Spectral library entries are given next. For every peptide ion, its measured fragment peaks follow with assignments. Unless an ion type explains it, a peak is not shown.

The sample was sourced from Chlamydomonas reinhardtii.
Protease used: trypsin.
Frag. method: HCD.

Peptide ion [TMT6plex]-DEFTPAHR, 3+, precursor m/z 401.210
110.071 (31.7) "H immonium"
112.087 (4.7) "R-NH3 immonium"
120.081 (73.5) "F immonium"
141.102 (6.4) "internal PA-CO"
157.108 (1.6) "y1-H2O"
158.092 (9.4) "y1-NH3"
169.096 (1.9) "internal PA"
175.118 (50.7) "y1"
209.102 (10.8) "internal AH"
230.169 (22.0) "cleaved tag"
240.636 (11.7) "y4^2+"
295.150 (8.9) "y2-NH3"
306.155 (4.6) "internal PAH"
312.176 (14.2) "y2"
345.196 (35.9) "b1"
366.186 (5.7) "y3-NH3"
383.214 (27.1) "y3"
446.243 (40.5) "a2"
463.239 (8.9) "y4-NH3"
474.238 (100.0) "b2"
480.266 (58.1) "y4"
581.314 (1.8) "y5"
593.311 (26.3) "a3"
621.306 (29.8) "b3"
694.358 (4.9) "a4"
704.344 (3.4) "b4-H2O"
722.353 (1.4) "b4"
Conf.: 99%